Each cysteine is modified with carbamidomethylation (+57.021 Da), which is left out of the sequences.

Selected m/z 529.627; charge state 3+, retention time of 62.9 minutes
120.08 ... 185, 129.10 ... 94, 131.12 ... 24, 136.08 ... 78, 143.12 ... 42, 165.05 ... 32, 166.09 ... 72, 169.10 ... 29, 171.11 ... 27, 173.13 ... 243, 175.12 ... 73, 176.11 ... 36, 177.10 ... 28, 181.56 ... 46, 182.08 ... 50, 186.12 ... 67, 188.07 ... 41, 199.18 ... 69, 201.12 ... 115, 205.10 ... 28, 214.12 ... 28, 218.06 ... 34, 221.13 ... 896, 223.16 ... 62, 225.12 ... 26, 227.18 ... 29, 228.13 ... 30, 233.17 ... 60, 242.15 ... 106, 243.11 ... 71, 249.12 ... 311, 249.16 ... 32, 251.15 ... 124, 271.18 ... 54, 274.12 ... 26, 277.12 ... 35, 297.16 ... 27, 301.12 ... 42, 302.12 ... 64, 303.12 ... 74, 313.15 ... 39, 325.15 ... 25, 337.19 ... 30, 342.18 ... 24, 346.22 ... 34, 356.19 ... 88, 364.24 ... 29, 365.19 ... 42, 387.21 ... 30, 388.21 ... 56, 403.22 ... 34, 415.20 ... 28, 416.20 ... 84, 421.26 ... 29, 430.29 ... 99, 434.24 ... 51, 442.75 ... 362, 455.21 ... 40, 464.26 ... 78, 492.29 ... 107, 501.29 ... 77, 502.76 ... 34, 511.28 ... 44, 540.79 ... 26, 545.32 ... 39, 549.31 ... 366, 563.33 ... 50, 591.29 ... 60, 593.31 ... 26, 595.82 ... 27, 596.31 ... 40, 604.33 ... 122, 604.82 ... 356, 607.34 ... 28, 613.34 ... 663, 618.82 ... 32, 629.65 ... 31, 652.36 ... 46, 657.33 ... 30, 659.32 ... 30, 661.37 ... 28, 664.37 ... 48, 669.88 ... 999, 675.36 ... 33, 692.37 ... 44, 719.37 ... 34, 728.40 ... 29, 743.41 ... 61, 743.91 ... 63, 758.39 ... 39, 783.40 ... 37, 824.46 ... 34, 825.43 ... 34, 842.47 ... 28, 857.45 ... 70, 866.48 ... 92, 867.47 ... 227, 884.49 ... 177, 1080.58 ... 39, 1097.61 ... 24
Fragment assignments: 120.08 (Imm-F); 175.12 (y1+); 186.12 (int NV-CO); 214.12 (int NV); 221.13 (a2+); 242.15 (int IQ); 243.11 (int QN); 249.12 (b2+); 342.18 (int QNV); 356.19 (int IQN); 430.29 (y3+); 434.24 (y7-NH3++); 442.75 (y7++); 455.21 (int PLED); 492.29 (y8++); 540.79 (y9-NH3++); 545.32 (y4+); 549.31 (y9++); 604.33 (y10-H2O++); 604.82 (y10-NH3++); 613.34 (y10++); 657.33 (y5-NH3+); 661.37 (y11-NH3++); 669.88 (y11++); 743.41 (y12++); 743.91 (y12++ isotope); 866.48 (y7-H2O+); 867.47 (y7-NH3+); 884.49 (y7+); 1080.58 (y9-NH3+); 1097.61 (y9+)
Putative peptide: TFIQNVPLEDRVR, almost certain, 99%
PTMs: none | Theoretical neutral mass: 1585.8576 Da | Share of listed intensity explained: 64% | Bonds covered: 9 of 12 | Protein match: Heterogeneous nuclear ribonucleoprotein U (HNRNPU, Q00839) | Taxon: Homo sapiens | Precursor neutral mass: 1585.859 Da | Cleavage: one end was not made by the enzyme | Order not shown by the fragments: P7-E9, R11-V12

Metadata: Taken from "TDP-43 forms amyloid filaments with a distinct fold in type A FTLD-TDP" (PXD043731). The sample is from Homo sapiens. The study determines cryo-EM structures of assembled TDP-43 filaments from prefrontal cortex of individuals with type A FTLD-TDP. Mass spectrometry of the sarkosyl-insoluble, pronase-treated filament fraction was used to identify post-translational modifications of assembled TDP-43. The two runs are STAGE-tip fractions of chymotryptic digests; there is no control group. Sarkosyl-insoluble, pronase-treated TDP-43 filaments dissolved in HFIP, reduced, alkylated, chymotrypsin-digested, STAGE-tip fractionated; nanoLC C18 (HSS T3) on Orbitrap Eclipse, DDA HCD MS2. The enzyme used for digestion was chymotrypsin. Mass spectrometer Orbitrap Eclipse, fragmentation HCD.